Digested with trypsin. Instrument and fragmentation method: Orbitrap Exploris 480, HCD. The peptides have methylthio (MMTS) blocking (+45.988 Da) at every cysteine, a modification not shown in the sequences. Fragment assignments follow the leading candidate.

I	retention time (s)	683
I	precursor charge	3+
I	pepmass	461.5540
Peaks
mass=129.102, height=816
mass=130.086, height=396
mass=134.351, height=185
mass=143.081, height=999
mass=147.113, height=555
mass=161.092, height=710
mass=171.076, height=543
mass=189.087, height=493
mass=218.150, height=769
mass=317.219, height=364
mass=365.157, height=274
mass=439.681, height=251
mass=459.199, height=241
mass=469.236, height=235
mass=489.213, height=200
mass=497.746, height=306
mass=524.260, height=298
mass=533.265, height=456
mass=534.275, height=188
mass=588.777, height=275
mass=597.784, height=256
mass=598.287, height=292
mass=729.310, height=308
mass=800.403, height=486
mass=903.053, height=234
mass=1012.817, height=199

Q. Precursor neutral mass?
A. 1381.640 Da, the result of (m/z minus 1.00728) times 3.

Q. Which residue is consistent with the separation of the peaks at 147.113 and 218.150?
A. Observed 71.037, residue mass 71.037, matched to alanine (A).

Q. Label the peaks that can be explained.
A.
147.113: y1+
218.150: y2+
317.219: y3+
800.403: y7+
469.236: y8++
497.746: y9++
533.265: y10++
597.784: y11++
189.087: b2+
129.102: y1-H2O+
130.086: y1-NH3+
524.260: y10-H2O++
588.777: y11-H2O++
171.076: b2-H2O+
459.199: b9-H2O++
161.092: a2+
598.287: y11++ M+1

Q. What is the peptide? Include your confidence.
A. STEAGHSQHMVAK 99%